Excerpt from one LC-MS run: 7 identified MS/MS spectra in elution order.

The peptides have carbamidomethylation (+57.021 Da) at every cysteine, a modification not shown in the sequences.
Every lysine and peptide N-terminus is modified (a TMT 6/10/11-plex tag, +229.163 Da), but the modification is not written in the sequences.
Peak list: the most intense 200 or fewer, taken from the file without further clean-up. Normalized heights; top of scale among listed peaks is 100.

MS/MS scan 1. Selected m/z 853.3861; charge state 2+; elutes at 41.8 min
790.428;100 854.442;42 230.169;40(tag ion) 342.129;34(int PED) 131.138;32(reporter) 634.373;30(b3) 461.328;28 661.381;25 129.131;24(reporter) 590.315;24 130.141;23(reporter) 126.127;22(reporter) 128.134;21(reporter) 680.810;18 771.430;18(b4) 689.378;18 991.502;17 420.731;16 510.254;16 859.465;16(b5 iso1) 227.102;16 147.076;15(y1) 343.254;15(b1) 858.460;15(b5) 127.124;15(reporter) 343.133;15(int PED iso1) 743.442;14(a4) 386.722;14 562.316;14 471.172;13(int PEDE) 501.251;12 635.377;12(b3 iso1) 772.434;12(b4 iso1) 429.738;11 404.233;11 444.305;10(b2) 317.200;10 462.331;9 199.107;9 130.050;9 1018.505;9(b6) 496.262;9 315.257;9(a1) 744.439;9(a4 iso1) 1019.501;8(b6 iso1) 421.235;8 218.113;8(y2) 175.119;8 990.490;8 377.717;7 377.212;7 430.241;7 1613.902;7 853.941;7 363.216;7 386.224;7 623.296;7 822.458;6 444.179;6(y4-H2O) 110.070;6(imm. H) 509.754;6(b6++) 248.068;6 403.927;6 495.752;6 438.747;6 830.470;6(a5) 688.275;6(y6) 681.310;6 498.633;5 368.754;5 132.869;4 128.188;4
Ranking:
  LTW(+3.99)HSCPEDEAQ (0.90)

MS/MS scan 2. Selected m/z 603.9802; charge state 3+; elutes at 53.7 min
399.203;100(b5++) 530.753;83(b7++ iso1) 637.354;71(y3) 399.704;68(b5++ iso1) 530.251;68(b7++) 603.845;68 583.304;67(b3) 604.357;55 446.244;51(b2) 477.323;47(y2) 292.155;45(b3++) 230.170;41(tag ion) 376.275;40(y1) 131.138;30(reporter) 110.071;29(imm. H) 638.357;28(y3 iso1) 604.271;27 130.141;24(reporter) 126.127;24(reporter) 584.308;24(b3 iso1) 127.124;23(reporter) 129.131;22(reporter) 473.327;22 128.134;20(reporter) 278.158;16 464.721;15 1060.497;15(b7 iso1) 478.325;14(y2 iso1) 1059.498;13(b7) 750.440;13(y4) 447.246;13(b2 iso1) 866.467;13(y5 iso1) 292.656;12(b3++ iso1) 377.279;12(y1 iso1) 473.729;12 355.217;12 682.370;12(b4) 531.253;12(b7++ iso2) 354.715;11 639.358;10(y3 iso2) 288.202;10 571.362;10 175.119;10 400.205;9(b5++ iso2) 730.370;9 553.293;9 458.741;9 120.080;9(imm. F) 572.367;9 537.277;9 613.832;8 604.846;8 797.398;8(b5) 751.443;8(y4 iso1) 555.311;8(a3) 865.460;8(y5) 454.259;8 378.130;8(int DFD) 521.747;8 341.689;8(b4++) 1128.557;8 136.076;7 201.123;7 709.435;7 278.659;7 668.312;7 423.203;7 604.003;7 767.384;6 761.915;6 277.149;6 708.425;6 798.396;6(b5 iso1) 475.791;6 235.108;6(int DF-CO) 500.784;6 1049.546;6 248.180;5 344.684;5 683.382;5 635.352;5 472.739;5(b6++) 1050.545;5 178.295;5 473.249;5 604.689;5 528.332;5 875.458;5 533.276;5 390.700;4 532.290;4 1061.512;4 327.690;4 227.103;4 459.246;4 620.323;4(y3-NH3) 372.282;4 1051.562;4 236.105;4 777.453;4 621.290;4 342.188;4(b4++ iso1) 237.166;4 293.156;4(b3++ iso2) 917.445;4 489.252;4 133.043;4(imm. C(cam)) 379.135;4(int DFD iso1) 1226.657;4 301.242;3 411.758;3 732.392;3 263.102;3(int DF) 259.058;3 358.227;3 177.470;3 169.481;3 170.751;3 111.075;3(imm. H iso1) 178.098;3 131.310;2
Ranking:
  TDHVDFDICTK with an M+1 precursor (0.99)

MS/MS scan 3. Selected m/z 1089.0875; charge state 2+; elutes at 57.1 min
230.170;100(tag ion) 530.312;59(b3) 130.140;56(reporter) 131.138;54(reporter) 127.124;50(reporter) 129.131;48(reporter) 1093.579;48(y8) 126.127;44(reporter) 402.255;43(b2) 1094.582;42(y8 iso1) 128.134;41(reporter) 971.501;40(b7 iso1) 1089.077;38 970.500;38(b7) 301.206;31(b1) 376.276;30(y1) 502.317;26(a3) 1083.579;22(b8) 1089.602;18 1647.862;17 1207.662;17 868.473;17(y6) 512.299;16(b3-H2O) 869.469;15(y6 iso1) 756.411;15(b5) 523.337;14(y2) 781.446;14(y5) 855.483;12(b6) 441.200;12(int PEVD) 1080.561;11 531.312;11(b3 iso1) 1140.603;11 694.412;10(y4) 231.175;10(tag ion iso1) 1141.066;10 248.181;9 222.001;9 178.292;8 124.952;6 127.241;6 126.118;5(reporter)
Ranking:
  ATQPEVDLPQSSGNFK with an M+1 precursor (0.99)

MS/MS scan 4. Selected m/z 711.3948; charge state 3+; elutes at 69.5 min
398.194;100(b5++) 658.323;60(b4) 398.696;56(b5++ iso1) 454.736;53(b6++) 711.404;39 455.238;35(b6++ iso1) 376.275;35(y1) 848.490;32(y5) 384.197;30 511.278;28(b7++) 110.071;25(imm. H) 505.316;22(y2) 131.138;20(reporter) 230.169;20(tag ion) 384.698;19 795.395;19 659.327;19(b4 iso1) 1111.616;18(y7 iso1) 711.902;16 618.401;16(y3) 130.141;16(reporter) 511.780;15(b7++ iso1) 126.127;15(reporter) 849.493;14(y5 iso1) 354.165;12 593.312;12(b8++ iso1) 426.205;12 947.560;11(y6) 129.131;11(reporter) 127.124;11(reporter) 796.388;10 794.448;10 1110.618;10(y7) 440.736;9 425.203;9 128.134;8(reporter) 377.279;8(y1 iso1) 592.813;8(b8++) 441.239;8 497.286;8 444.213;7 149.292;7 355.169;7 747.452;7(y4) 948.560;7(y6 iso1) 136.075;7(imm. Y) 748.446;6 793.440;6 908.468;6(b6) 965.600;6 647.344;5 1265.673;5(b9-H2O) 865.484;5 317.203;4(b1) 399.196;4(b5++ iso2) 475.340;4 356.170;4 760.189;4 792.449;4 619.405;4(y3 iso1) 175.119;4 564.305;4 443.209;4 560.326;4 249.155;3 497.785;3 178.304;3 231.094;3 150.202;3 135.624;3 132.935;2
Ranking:
  SPEDHLIYVTELEK with an M+1 precursor (0.99)

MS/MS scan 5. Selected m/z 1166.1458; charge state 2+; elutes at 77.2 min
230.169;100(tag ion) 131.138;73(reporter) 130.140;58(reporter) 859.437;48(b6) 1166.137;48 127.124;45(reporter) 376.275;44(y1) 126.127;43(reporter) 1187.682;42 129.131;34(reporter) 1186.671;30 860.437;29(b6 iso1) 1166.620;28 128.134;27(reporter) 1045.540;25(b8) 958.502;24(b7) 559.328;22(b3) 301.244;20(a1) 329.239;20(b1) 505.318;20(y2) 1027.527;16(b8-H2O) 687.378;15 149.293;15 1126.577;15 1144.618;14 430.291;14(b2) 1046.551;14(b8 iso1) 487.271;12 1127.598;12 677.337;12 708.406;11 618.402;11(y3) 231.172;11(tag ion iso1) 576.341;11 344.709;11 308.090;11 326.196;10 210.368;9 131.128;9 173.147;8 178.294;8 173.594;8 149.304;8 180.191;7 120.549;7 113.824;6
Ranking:
  VTEQGDVSVPTLEQLEK with an M+1 precursor (0.98)

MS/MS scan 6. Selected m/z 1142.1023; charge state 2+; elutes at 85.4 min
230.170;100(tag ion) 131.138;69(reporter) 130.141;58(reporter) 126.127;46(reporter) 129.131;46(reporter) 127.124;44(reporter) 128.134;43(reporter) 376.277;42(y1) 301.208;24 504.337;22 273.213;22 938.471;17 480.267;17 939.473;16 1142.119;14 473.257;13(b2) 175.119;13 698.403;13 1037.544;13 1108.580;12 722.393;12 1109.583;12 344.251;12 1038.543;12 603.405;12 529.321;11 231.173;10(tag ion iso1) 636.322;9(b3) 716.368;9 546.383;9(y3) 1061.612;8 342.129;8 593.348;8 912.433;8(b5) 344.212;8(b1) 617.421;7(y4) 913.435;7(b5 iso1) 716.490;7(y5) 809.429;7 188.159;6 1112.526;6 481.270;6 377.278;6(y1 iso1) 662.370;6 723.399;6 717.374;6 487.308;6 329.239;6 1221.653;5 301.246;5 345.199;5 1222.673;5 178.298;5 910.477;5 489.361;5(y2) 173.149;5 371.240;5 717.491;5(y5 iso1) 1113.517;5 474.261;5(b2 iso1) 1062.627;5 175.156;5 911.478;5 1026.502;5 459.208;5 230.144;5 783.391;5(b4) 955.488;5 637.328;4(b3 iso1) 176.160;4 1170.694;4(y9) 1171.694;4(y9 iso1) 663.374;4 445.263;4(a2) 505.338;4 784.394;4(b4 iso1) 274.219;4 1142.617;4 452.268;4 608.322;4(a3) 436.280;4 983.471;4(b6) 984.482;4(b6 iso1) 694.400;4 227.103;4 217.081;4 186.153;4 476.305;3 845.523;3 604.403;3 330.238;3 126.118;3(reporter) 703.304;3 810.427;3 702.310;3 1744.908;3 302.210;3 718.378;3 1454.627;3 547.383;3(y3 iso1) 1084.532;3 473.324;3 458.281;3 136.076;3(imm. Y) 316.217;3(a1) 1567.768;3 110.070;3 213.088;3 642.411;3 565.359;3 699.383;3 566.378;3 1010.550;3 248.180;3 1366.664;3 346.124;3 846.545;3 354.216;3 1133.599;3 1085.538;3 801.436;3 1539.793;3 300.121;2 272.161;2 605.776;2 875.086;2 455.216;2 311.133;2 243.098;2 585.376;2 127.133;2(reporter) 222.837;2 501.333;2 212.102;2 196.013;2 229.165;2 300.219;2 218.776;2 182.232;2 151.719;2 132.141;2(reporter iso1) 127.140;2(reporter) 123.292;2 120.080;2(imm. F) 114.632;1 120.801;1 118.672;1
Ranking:
  NEYFEAEPEDLVAGIK with an M+1 precursor (0.99)

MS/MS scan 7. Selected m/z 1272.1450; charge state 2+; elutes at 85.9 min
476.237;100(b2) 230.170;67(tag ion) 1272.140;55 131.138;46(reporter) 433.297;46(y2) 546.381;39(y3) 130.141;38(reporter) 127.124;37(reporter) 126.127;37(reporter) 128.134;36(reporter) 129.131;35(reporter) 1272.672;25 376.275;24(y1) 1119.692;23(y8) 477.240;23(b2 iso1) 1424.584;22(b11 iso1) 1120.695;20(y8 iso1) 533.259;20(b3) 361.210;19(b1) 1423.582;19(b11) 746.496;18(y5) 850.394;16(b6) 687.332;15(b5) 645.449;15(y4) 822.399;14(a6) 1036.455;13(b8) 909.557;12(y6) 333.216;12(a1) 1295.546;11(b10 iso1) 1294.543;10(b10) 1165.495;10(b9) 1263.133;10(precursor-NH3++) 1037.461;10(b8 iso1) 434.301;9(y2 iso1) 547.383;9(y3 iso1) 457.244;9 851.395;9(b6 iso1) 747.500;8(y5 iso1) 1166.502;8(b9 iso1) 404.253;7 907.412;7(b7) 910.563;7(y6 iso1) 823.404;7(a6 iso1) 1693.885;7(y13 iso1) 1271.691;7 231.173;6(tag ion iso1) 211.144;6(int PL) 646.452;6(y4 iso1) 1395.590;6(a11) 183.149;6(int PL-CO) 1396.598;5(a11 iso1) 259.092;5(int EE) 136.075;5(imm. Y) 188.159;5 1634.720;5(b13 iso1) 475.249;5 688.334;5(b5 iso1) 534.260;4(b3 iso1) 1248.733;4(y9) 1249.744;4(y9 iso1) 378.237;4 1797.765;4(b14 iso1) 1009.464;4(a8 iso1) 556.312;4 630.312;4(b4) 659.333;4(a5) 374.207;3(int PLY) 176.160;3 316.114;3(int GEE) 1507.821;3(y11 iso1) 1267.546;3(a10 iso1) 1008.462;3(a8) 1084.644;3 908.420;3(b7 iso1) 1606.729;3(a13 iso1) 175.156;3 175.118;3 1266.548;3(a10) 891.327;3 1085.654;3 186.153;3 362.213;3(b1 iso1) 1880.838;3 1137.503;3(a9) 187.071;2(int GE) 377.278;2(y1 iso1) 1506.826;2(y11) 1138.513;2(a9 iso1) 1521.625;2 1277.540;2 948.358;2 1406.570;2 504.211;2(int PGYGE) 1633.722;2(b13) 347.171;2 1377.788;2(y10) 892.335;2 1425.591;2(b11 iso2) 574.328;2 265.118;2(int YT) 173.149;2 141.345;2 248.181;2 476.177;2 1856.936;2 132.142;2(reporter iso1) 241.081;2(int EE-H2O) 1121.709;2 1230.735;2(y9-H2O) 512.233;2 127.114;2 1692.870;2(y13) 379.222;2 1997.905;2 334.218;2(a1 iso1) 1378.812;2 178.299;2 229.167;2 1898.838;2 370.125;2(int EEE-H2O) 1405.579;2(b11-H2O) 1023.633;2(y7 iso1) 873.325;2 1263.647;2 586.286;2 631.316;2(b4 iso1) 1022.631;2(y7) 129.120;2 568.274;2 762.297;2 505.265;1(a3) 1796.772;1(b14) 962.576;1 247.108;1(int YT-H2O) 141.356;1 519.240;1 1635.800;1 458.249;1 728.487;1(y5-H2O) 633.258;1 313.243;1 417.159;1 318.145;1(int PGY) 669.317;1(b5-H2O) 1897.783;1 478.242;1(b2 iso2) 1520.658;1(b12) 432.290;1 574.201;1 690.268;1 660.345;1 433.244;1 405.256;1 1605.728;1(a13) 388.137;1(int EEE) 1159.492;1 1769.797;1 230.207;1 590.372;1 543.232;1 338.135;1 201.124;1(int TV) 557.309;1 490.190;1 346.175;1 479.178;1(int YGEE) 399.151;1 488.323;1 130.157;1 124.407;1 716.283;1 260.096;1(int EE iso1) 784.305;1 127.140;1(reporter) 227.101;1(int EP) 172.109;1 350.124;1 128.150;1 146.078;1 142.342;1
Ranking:
  MDGPGYGEEEEPLYTVLGK with an M+1 precursor (0.99)

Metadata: Species in the dataset: Homo sapiens and Mus musculus. Sample details: method: TMT isobaric labelling, high pH reversed-phase fractionation, nanoLC-MS/MS DDA; fraction: fraction 10. Digestion: trypsin. Ion dissociation was performed by HCD.